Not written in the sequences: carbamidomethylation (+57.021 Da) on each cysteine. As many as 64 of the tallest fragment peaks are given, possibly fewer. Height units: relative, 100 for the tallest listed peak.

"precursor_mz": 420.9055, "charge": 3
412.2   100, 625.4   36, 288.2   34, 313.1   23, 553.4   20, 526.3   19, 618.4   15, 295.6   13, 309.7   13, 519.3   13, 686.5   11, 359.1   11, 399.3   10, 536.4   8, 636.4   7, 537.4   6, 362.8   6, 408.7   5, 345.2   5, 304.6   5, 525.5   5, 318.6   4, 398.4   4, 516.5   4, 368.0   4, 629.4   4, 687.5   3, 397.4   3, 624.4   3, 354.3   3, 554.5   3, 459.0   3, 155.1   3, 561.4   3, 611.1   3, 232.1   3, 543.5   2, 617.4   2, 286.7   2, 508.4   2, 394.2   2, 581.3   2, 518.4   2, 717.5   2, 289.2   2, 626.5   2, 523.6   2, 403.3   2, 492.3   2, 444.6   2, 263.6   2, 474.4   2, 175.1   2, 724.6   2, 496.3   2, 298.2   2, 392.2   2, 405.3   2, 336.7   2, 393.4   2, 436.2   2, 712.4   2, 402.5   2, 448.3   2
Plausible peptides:
1. EK(+8.01)AEAVVEEIK(+8.01) (99%)
Chemical formula: C42[13C]12H93N9[15N]4O20
Matched intensity: 34%
Neutral mass: 1259.695 Da
Order taken from the database: E1-E4, E9-I10
Matched peaks:
- y1, 155.1
- y3, 397.4
- y4, 526.3
- y5, 625.4
- y5^2, 313.1
- y6^2, 362.8
- y7^2, 398.4
- b6, 636.4
- y4-H2O, 508.4
- b5-H2O, 519.3
- b6-H2O, 618.4
- b6-H2O^2, 309.7
- b7-H2O^2, 359.1
- y5 iso1, 626.5

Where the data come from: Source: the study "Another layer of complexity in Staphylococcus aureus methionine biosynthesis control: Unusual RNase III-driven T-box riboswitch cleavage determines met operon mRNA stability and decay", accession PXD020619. Sample from Staphylococcus aureus subsp. aureus str. Newman. The proteins were cleaved with trypsin. Fragmentation: CID. Fragments were measured at unit resolution, so match them within 0.5 m/z.